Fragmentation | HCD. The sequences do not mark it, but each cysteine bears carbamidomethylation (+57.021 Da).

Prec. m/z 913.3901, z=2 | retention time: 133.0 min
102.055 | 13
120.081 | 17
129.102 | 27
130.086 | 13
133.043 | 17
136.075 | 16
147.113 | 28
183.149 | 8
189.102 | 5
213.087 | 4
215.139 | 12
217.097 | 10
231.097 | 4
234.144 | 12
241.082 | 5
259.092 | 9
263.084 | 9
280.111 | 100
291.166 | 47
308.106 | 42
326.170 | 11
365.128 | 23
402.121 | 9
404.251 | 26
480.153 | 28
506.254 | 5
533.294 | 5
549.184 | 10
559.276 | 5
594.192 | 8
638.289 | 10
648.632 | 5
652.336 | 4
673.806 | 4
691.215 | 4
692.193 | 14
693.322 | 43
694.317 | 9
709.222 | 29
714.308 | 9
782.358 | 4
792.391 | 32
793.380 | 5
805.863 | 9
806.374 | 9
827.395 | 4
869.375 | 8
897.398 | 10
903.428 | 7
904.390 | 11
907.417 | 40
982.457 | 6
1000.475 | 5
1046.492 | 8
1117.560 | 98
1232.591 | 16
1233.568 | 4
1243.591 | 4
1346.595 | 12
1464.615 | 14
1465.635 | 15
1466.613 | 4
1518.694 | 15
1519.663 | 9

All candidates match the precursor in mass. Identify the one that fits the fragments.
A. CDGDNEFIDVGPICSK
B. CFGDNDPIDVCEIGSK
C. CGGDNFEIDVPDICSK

B fits best. Number of matched b and y ions: 2 for A, 18 for B and 2 for C.

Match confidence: 99%
Annotated peaks: 147.113 = y1; 234.144 = y2; 291.166 = y3; 404.251 = y4; 533.294 = y5; 693.322 = y6; 792.391 = y7; 907.417 = y8; 1117.560 = y10; 559.276 = y10²⁺; 1232.591 = y11; 673.806 = y12²⁺; 1518.694 = y14; 308.106 = b2; 365.128 = b3; 480.153 = b4; 594.192 = b5; 709.222 = b6; 129.102 = y1-H2O; 130.086 = y1-NH3; 691.215 = b6-H2O; 692.193 = b6-NH3; 133.043 = a1; 280.111 = a2; 904.390 = precursor-H2O²⁺; 213.087 = int. DP; 326.170 = int. DPI; 714.308 = int. PIDVCE; 102.055 = immonium E; 120.081 = immonium F